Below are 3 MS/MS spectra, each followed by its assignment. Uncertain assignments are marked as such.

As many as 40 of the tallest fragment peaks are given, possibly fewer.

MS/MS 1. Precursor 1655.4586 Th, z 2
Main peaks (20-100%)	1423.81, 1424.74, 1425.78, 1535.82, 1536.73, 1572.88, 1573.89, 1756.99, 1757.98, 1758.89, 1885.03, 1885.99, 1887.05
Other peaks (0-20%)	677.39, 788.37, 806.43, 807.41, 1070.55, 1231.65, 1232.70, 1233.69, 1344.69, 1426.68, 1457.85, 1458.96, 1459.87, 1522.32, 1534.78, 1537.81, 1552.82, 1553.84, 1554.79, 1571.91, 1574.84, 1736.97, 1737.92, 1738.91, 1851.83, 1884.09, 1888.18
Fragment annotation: 677.39 (y3 +LLK[+304.2071]); 1070.55 (y6 +N[+0.9840]YD); 1424.74 (y10); 1552.82 (y11 +Q); 1736.97 (y13 +AI); 1851.83 (y14 +D); 806.43 (b5); 1571.91 (b12); 1884.09 (b15 +AIQ); 1534.78 (y11-H2O); 1535.82 (y11-NH3); 788.37 (b5-H2O); 1737.92 (b14-H2O); 1425.78 (y10 isotope); 1536.73 (y11-NH3 isotope); 1738.91 (b14-H2O isotope)
Assignment: [+304.2071]-ISTSLPVLDLIDAIQPGSIN[+0.9840]YDLLK[+304.2071] as its M+2 isotope
Certainty: 80%
Close rivals: [+304.2071]-ISTSLPVLDLIDAIQPGSINYDLLK[+304.2071] as its M+3 isotope (5%); other (15%)
Deamidation and a 13C precursor both add about 1 Da.
Neutral mass: 3308.903 Da (M+2 peak)

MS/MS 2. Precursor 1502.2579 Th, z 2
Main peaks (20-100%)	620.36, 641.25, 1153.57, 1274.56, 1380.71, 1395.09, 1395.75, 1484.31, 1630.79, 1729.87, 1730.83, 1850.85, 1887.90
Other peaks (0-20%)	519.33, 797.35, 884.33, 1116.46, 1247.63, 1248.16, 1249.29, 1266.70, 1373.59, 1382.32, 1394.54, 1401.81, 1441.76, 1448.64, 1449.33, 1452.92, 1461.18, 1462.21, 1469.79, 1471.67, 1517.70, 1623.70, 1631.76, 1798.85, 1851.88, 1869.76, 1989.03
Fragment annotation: 641.25 (y5); 797.35 (y7 +GV); 884.33 (y8 +S); 1116.46 (y10 +TM); 1274.56 (y12 +SA); 1373.59 (y13 +V); 1623.70 (y15 +HL); 1850.85 (y17 +LN); 519.33 (b2 +[+304.2071]-LT); 620.36 (b3 +T); 1153.57 (b8); 1266.70 (b9 +L); 1380.71 (b10 +N); 1517.70 (b11 +H); 1630.79 (b12 +L); 1729.87 (b13 +V); 1887.90 (b15 +SA); 1989.03 (b16 +T); 1798.85 (b14-H2O); 1631.76 (b12 isotope); 1730.83 (b13 isotope); 1851.88 (y17 isotope)
Assignment: [+304.2071]-LTTPTYGDLNHLVSATMSGVTTC[+47.9847]LR
Certainty: 80%
Close rivals: other (20%)
Neutral mass: 3002.501 Da

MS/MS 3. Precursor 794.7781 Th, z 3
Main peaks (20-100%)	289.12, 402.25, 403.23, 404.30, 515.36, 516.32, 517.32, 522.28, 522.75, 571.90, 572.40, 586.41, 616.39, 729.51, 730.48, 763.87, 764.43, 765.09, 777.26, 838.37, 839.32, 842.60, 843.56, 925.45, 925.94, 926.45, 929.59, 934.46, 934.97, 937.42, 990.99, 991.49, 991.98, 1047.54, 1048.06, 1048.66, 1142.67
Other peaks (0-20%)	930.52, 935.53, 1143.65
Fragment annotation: 289.12 (y2 +NR); 402.25 (y3 +L); 515.36 (y4 +L); 586.41 (y5 +A); 838.37 (y7 +C[+47.9847]T); 937.42 (y8 +V); 404.30 (b1 +[+304.2071]-V); 616.39 (b3 +LV); 729.51 (b4 +L); 842.60 (b5 +L); 929.59 (b6 +S); 522.28 (b8 2+ +GG); 1142.67 (b9 +V); 571.90 (b9 2+); 934.97 (b16 2+); 991.49 (b17 2+ +L); 1048.06 (b18 2+ +L); 925.45 (b16-H2O 2+); 403.23 (y3 isotope); 516.32 (y4 isotope); 730.48 (b4 isotope); 843.56 (b5 isotope); 1143.65 (b9 isotope)
Assignment: [+304.2071]-VLVLLSGGVDSTVC[+47.9847]TALLNR
Certainty: 85%
Close rivals: other (15%)
Molecular formula: C96[13C]7H181N25[15N]2O34S
Neutral mass: 2381.312 Da

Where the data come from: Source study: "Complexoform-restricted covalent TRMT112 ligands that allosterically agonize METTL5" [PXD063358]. Derived from Homo sapiens. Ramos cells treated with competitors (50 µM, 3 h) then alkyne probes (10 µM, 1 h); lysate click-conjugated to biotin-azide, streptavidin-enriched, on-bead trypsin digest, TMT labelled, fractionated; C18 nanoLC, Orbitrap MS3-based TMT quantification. Recorded for this sample: strain: Ramos; material: cells; extract: streptavidin enrichment of probe-labelled proteins (protein-directed ABPP); method: TMT multiplex, MS3, Orbitrap; multiplexed conditions: DMSO or competitors FWG-1A, FWG-1B, FWG-2A, FWG-2B (50 µM, 3 h) followed by alkyne probes FWG-3A, FWG-3B, FWG-4A, FWG-4B (10 µM, 1 h); fraction: 10. The proteins had been digested by trypsin. Ion dissociation was performed by CID. Fragments were measured at unit resolution, so match them within 0.5 m/z.